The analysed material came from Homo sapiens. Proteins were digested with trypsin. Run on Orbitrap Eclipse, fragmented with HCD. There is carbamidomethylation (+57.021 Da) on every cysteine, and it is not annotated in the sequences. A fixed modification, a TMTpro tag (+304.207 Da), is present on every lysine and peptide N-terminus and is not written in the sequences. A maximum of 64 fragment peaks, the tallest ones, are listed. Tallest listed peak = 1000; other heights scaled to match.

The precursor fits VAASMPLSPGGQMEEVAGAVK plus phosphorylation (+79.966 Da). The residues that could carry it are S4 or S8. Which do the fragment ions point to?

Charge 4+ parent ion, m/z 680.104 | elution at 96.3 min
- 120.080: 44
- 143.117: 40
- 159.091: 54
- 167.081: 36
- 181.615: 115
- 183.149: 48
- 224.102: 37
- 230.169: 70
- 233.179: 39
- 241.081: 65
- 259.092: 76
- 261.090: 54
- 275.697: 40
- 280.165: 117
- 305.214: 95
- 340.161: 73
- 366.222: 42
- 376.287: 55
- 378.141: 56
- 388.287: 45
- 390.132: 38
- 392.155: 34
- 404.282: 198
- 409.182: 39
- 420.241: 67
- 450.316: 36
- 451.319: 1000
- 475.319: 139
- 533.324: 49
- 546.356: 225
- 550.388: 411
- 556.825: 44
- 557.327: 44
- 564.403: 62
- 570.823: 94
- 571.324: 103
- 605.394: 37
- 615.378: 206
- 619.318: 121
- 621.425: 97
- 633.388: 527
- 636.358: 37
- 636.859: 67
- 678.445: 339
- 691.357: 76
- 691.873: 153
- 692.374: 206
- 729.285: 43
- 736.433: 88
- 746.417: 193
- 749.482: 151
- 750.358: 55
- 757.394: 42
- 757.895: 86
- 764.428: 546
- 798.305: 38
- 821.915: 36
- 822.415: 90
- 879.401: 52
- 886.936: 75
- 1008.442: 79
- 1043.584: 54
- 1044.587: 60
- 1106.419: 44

Answer: S8 (VAASMPLS(+79.97)PGGQMEEVAGAVK). A fit to b(4) at 633.388 and b(5) at 764.428 is obtained with S8 and not with S4.

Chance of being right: 0.99
Peak assignments:
451.319  y(1)
550.388  y(2)
275.697  y(2)^2
621.425  y(3)
678.445  y(4)
749.482  y(5)
404.282  b(1)
475.319  b(2)
546.356  b(3)
633.388  b(4)
764.428  b(5)
615.378  b(4)-18
746.417  b(5)-18
1043.584  b(8)-98
376.287  a(1)
605.394  a(4)
736.433  a(5)
241.081  int. EE-18
259.092  int. EE
261.090  int. ME
340.161  int. PGGQ
378.141  int. PLS(+79.97)
390.132  int. MEE
305.214  cleaved tag
1044.587  b(8)-98+i